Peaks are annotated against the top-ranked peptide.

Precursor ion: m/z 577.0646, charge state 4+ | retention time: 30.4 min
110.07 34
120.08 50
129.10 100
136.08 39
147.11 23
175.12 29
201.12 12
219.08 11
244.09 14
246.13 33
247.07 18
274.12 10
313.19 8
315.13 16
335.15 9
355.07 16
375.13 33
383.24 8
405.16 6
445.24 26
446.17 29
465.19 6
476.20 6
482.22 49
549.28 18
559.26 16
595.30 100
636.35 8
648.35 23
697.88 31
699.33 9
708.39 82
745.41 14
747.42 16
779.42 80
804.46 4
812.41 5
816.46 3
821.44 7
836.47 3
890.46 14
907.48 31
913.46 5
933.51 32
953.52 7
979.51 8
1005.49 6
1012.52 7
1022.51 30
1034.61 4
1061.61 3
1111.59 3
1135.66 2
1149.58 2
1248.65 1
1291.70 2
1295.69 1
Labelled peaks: 110.07 = immonium H, 129.10 = y1-H2O, 147.11 = y1, 313.19 = b3, 383.24 = y3, 648.35 = y11(2+), 697.88 = y12(2+), 699.33 = b7, 745.41 = y20(3+), 747.42 = y13(2+), 812.41 = b8, 1034.61 = y9, 1135.66 = y10, 1295.69 = y11
Match: ALQEGAEIVVC[Carbamidomethyl]TPGRLIDHVK (near certain, 99%)
Modifications: carbamidomethylation on C11
Formula: C100H169N29O31S
Calculated monoisotopic mass: 2304.2260 Da
Mass error: +1.4 ppm
Bonds covered: 10 of 20
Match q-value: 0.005
Protein match: ATP-dependent RNA helicase DDX42 (DDX42, Q86XP3)
Location: 372-392
Taxon: Homo sapiens
Residues the ladder does not order: L2-Q3, E4-E7, P13-D18, H19-V20

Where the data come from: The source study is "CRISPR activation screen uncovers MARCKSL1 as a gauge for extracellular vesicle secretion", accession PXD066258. Biological source: Homo sapiens. Protein digestion was performed with trypsin. These are HCD spectra.